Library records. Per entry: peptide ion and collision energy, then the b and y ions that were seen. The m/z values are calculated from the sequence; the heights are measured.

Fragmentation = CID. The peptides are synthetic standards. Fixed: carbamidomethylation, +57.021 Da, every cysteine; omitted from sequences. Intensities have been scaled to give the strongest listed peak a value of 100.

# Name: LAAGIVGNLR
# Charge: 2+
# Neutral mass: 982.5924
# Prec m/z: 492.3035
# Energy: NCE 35
175.119(4) (y1)
185.128(40) (b2)
256.166(5) (b3)
279.672(1) (y5²⁺)
288.203(3) (y2)
313.187(13) (b4)
336.214(2) (y6²⁺)
400.243(23) (y8²⁺)
402.246(9) (y3)
426.271(53) (b5)
435.761(5) (y9²⁺)
459.267(73) (y4)
525.340(38) (b6)
558.336(100) (y5)
582.361(4) (b7)
671.420(9) (y6)
696.404(1) (b8)
728.441(17) (y7)
799.478(22) (y8)
809.488(4) (b9)
870.516(1) (y9)

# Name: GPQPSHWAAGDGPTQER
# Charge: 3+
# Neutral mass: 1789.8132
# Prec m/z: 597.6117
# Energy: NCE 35
175.119(2) (y1)
216.614(1) (y3²⁺)
267.138(4) (y4²⁺)
283.140(6) (b3)
304.162(12) (y2)
315.664(20) (y5²⁺)
344.175(16) (y6²⁺)
380.193(4) (b4)
401.688(8) (y7²⁺)
430.199(12) (y8²⁺)
431.204(31) (b8²⁺)
432.220(17) (y3)
465.717(11) (y9²⁺)
466.722(56) (b9²⁺)
495.233(29) (b10²⁺)
501.236(12) (y10²⁺)
533.268(26) (y4)
552.747(100) (b11²⁺)
581.257(34) (b12²⁺)
604.284(7) (b6)
629.784(3) (b13²⁺)
630.321(32) (y5)
662.805(12) (y12²⁺)
680.307(11) (b14²⁺)
687.342(58) (y6)
744.337(18) (b15²⁺)
790.363(4) (b7)
802.369(21) (y7)
808.858(11) (b16²⁺)
818.877(4) (y15²⁺)
859.390(26) (y8)
861.400(13) (b8)
867.403(3) (y16²⁺)
930.428(19) (y9)
932.437(22) (b9)
989.459(7) (b10)
1001.465(3) (y10)
1104.486(12) (b11)
1161.507(7) (b12)

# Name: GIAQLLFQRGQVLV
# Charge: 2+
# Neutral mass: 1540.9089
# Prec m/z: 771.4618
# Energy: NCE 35
231.170(1) (y2)
242.150(1) (b3)
330.239(2) (y3)
370.208(1) (b4)
458.297(1) (y4)
473.777(1) (y8²⁺)
483.293(2) (b5)
514.306(1) (b9²⁺)
515.319(1) (y5)
530.319(1) (y9²⁺)
542.817(1) (b10²⁺)
596.377(5) (b6)
606.846(19) (b11²⁺)
650.890(1) (y11²⁺)
656.380(100) (b12²⁺)
671.420(5) (y6)
686.409(2) (y12²⁺)
712.922(67) (b13²⁺)
742.951(1) (y13²⁺)
743.445(5) (b7)
799.478(4) (y7)
871.504(3) (b8)
946.547(8) (y8)
1027.605(8) (b9)
1059.631(4) (y9)
1084.626(2) (b10)
1172.715(1) (y10)
1212.685(10) (b11)
1300.774(1) (y11)
1311.753(8) (b12)
1371.811(1) (y12)
1424.837(1) (b13)

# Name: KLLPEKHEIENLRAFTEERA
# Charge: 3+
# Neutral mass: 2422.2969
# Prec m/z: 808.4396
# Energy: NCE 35
242.186(1) (b2)
246.156(1) (y2)
291.186(1) (b5²⁺)
303.148(1) (y5²⁺)
355.234(7) (b6²⁺)
355.270(7) (b3)
375.199(7) (y3)
412.201(1) (y7²⁺)
452.323(1) (b4)
488.285(1) (b8²⁺)
490.251(1) (y8²⁺)
504.241(1) (y4)
544.827(1) (b9²⁺)
581.366(3) (b5)
603.815(5) (y10²⁺)
605.289(2) (y5)
609.348(1) (b10²⁺)
666.370(2) (b11²⁺)
668.336(2) (y11²⁺)
709.461(5) (b6)
722.912(3) (b12²⁺)
724.878(8) (y12²⁺)
752.357(3) (y6)
789.400(5) (y13²⁺)
800.962(8) (b13²⁺)
823.394(2) (y7)
836.481(1) (b14²⁺)
846.520(1) (b7)
857.929(23) (y14²⁺)
921.977(11) (y15²⁺)
960.539(2) (b16²⁺)
975.562(3) (b8)
979.496(1) (y8)
986.498(6) (y16²⁺)
1025.060(20) (b17²⁺)
1035.024(100) (y17²⁺)
1088.646(2) (b9)
1089.581(4) (b18²⁺)
1091.566(18) (y18²⁺)
1092.580(7) (y9)
1148.108(8) (y19²⁺)
1167.632(1) (b19²⁺)
1206.623(1) (y10)
1217.689(3) (b10)
1331.732(1) (b11)
1335.665(1) (y11)
1444.816(1) (b12)
1448.749(1) (y12)

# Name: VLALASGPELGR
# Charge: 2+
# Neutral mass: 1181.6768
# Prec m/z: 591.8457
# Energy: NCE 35
175.119(1) (y1)
213.160(11) (b2)
232.140(10) (y2)
284.197(26) (b3)
345.224(4) (y3)
358.190(1) (y7²⁺)
393.709(2) (y8²⁺)
397.281(20) (b4)
450.251(2) (y9²⁺)
468.318(47) (b5)
474.267(1) (y4)
485.769(28) (y10²⁺)
542.311(4) (y11²⁺)
555.350(36) (b6)
571.320(49) (y5)
612.372(20) (b7)
628.341(83) (y6)
709.424(1) (b8)
715.373(100) (y7)
786.410(82) (y8)
838.467(4) (b9)
899.495(24) (y9)
951.551(13) (b10)
970.532(27) (y10)
1008.572(2) (b11)
1083.616(1) (y11)

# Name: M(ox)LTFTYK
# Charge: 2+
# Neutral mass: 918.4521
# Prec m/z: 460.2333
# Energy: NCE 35
147.113(3) (y1)
261.127(34) (b2)
279.650(1) (y4²⁺)
310.176(17) (y2)
330.174(1) (y5²⁺)
362.174(8) (b3)
386.716(1) (y6²⁺)
411.224(12) (y3)
509.243(1) (b4)
558.292(20) (y4)
610.291(2) (b5)
659.340(100) (y5)
772.424(9) (y6)
773.354(5) (b6)

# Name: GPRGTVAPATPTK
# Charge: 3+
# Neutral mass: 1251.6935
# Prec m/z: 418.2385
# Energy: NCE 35
147.113(1) (y1)
155.081(1) (b2)
156.095(1) (b3²⁺)
173.110(1) (y3²⁺)
223.634(1) (y4²⁺)
235.130(1) (b5²⁺)
248.160(1) (y2)
259.153(1) (y5²⁺)
284.664(2) (b6²⁺)
307.679(100) (y6²⁺)
311.183(29) (b3)
320.182(46) (b7²⁺)
343.198(15) (y7²⁺)
345.213(1) (y3)
368.204(1) (b4)
368.709(4) (b8²⁺)
392.732(1) (y8²⁺)
404.227(4) (b9²⁺)
443.256(1) (y9²⁺)
446.261(3) (y4)
454.751(2) (b10²⁺)
469.252(1) (b5)
503.277(1) (b11²⁺)
517.298(4) (y5)
553.801(1) (b12²⁺)
568.320(8) (b6)
598.343(1) (y12²⁺)
614.351(52) (y6)
639.357(37) (b7)
685.388(1) (y7)
736.410(1) (b8)
784.456(1) (y8)
807.447(1) (b9)

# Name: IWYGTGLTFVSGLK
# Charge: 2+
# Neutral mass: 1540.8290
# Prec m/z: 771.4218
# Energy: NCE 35
260.197(1) (y2)
300.171(35) (b2)
317.218(2) (y3)
376.221(1) (y7²⁺)
404.250(12) (y4)
432.763(1) (y8²⁺)
461.274(1) (y9²⁺)
463.234(12) (b3)
503.319(6) (y5)
511.798(1) (y10²⁺)
520.255(6) (b4)
540.308(1) (y11²⁺)
621.840(23) (y12²⁺)
650.387(16) (y6)
678.325(5) (b6)
714.880(19) (y13²⁺)
751.435(28) (y7)
791.409(6) (b7)
864.519(14) (y8)
892.456(5) (b8)
921.540(36) (y9)
1022.588(16) (y10)
1039.525(3) (b9)
1079.609(52) (y11)
1138.593(10) (b10)
1225.625(11) (b11)
1242.673(100) (y12)
1282.647(1) (b12)
1395.731(6) (b13)
1428.752(1) (y13)

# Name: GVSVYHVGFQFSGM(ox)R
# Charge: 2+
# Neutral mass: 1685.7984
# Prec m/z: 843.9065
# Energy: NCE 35
244.129(1) (b3)
322.154(1) (y2)
343.198(1) (b4)
379.176(2) (y3)
400.208(5) (b8²⁺)
444.705(1) (y7²⁺)
466.208(5) (y4)
473.216(1) (y8²⁺)
506.261(2) (b5)
522.750(1) (y9²⁺)
537.772(1) (b10²⁺)
591.280(13) (y10²⁺)
611.306(1) (b11²⁺)
613.276(9) (y5)
643.320(28) (b6)
672.811(9) (y11²⁺)
683.333(1) (b13²⁺)
722.346(8) (y12²⁺)
741.335(10) (y6)
742.388(70) (b7)
765.862(22) (y13²⁺)
799.410(11) (b8)
815.396(2) (y14²⁺)
888.403(11) (y7)
945.425(100) (y8)
946.478(72) (b9)
1044.493(42) (y9)
1074.537(10) (b10)
1181.552(31) (y10)
1221.605(7) (b11)
1308.637(3) (b12)
1344.615(12) (y11)
1365.659(1) (b13)
1443.684(1) (y12)
1512.694(2) (b14)
1530.716(1) (y13)

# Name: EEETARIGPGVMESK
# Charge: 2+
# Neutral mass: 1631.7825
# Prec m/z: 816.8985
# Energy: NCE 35
234.145(8) (y2)
259.092(3) (b2)
363.187(8) (y3)
374.189(4) (y7²⁺)
388.135(9) (b3)
415.206(8) (b7²⁺)
459.242(4) (y9²⁺)
489.183(6) (b4)
492.243(7) (b9²⁺)
494.228(40) (y4)
537.292(7) (y10²⁺)
560.220(14) (b5)
570.288(22) (b11²⁺)
572.811(9) (y11²⁺)
593.296(12) (y5)
623.335(44) (y12²⁺)
650.318(12) (y6)
687.856(96) (y13²⁺)
700.330(21) (b13²⁺)
716.321(56) (b6)
747.371(54) (y7)
752.377(100) (y14²⁺)
804.392(68) (y8)
829.405(26) (b7)
886.427(48) (b8)
917.476(32) (y9)
983.479(4) (b9)
1040.501(11) (b10)
1073.577(23) (y10)
1139.569(57) (b11)
1144.614(16) (y11)
1245.662(13) (y12)
1270.610(46) (b12)
1374.705(8) (y13)
1399.652(91) (b13)
1486.684(24) (b14)
1503.747(6) (y14)

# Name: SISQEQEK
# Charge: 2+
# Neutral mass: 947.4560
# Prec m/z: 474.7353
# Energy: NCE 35
147.113(1) (y1)
201.123(22) (b2)
267.132(1) (y4²⁺)
276.155(2) (y2)
288.155(2) (b3)
331.161(1) (y5²⁺)
374.677(12) (y6²⁺)
404.214(3) (y3)
416.214(1) (b4)
431.219(2) (y7²⁺)
533.257(5) (y4)
545.257(2) (b5)
661.315(5) (y5)
673.315(1) (b6)
748.347(100) (y6)
802.358(2) (b7)
861.431(1) (y7)

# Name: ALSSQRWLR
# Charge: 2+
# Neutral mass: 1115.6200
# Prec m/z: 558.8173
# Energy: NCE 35
175.119(32) (y1)
185.128(14) (b2)
272.160(9) (b3)
288.203(12) (y2)
315.695(3) (y4²⁺)
322.180(2) (b6²⁺)
359.193(2) (b4)
379.725(7) (y5²⁺)
415.219(6) (b7²⁺)
423.241(11) (y6²⁺)
466.757(16) (y7²⁺)
474.282(31) (y3)
487.251(5) (b5)
523.299(15) (y8²⁺)
630.383(4) (y4)
643.352(21) (b6)
758.442(9) (y5)
829.432(30) (b7)
845.474(2) (y6)
932.506(4) (y7)
942.516(100) (b8)